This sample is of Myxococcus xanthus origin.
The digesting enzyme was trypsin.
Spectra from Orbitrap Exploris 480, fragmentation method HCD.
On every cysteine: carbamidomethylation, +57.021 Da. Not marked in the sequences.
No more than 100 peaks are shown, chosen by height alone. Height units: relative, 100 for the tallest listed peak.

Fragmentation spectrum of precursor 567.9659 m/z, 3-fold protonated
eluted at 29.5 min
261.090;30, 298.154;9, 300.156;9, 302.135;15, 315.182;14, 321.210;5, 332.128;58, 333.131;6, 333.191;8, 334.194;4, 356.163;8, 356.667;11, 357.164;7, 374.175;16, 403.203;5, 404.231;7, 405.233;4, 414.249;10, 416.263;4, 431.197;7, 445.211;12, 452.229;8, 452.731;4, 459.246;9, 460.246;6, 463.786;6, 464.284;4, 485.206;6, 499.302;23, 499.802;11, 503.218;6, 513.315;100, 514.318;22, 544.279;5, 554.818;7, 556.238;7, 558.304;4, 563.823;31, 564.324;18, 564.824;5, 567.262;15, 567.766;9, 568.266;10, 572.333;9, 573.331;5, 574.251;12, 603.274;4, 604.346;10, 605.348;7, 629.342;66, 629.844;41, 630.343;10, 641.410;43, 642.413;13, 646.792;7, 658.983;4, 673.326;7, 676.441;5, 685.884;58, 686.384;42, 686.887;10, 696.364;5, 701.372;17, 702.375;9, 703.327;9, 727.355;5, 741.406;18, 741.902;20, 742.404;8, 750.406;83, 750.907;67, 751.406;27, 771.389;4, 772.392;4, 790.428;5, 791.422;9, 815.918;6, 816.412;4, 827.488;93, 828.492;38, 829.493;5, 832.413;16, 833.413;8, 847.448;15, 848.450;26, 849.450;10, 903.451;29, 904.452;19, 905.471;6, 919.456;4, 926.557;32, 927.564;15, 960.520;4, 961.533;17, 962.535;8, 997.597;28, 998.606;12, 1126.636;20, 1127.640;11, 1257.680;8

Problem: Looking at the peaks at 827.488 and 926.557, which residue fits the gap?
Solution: Measured gap 99.069 versus residue mass 99.068: a match to valine (V).

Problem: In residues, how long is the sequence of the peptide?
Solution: Number of residues: 15.

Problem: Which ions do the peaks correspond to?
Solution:
261.09: internal ME
300.16: internal EAV
315.18: internal WK
321.21: y6++
332.13: b3+
333.13: b3+ isotope
356.16: internal MEL-H2O
374.18: internal MEL
414.25: y7++
416.26: y4+
431.20: internal MEAV
445.21: b4+
463.79: y8++
464.28: y8++ isotope
499.30: y9++
499.80: y9++ isotope
503.22: internal ELME
513.32: y5+
514.32: y5+ isotope
554.82: y10-H2O++
563.82: y10++
564.32: y10++ isotope
564.82: y10++ 2nd isotope
629.34: y11++
629.84: y11++ isotope
630.34: y11++ 2nd isotope
641.41: y6+
642.41: y6+ isotope
685.88: y12++
686.38: y12++ isotope
686.89: y12++ 2nd isotope
741.41: y13-H2O++
741.90: y13-H2O++ isotope
742.40: y13-H2O++ 2nd isotope
750.41: y13++
750.91: y13++ isotope
751.41: y13++ 2nd isotope
827.49: y7+
828.49: y7+ isotope
829.49: y7+ 2nd isotope
926.56: y8+
927.56: y8+ isotope
997.60: y9+
998.61: y9+ isotope
1126.64: y10+
1127.64: y10+ isotope
1257.68: y11+

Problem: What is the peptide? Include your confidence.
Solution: AMELMEAVWKPAVAR 0.99

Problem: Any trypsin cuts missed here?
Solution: Zero.

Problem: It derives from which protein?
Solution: Peptidase M3 (BHS09_10855, A0AAE6FXZ8), residues 341 to 355 (shared; other genes: 1).

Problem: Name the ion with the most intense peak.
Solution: The ion y5+ gives the peak at m/z 513.315; it corresponds to the last 5 residues (PAVAR), charge 1+.

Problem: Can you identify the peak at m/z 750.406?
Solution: The annotation at m/z 750.406 is y13++, which stands for the last 13 residues (ELMEAVWKPAVAR), charge 2+.